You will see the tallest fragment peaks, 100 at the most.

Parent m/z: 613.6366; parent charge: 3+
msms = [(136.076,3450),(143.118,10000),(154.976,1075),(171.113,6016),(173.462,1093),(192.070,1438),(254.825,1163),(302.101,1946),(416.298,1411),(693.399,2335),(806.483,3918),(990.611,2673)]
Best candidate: VAGDEM(ox)DDAIINYIRK [90%]
Molecular formula: C78H127N21O28S
Mass error: -0.0 ppm
Explained intensity: 87%
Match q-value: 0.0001
Peak assignments: 136.076 imm Y | 143.118 a2 | 171.113 b2 | 302.101 internal-GDE | 416.298 y3 | 693.399 y5 | 806.483 y6 | 990.611 y8

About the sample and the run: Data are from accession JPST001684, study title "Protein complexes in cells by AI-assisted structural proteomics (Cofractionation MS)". The sample was taken from Bacillus subtilis subsp. subtilis str. 168. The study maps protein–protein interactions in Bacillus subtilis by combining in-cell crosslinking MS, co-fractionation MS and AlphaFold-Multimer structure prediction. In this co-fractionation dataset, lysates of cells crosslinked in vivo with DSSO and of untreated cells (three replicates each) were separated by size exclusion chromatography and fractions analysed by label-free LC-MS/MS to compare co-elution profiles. The sample: strain: 168. Peptides were produced with trypsin as the protease. Recorded on Q Exactive.